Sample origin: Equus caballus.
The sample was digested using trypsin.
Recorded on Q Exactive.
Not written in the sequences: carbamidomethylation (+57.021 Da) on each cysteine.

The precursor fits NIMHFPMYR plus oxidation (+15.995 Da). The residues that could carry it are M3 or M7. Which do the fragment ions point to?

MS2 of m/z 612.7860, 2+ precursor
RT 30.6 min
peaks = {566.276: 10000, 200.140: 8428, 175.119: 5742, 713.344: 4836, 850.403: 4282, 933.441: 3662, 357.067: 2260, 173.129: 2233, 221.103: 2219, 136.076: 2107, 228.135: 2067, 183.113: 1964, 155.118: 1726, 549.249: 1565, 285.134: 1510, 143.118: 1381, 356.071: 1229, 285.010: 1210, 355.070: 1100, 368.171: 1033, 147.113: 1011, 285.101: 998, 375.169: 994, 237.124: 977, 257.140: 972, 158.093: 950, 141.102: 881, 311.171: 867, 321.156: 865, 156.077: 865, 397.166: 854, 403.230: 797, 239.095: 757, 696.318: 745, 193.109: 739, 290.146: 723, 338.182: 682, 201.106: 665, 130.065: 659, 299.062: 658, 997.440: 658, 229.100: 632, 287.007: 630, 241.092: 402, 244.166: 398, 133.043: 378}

The evidence from y4 at 566.276, y5 at 713.344 and y6 at 850.403 fits M3 and not M7. NIM[Oxidation]HFPMYR, with M3 as the site.

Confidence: secure
Peak assignments: immonium Y 136.076; y1-NH3 158.093; y1 175.119; a2 200.140; PM-CO internal 201.106; b2 228.135; PM internal 229.100; HF-CO internal 257.140; M[Oxidation]H internal 285.101; HF internal 285.134; b3-CH4SO 311.171; y2-NH3 321.156; y2 338.182; b3 375.169; y4-NH3 549.249; y4 566.276; y5-NH3 696.318; y5 713.344; y6 850.403; y7-CH4SO 933.441; y7 997.440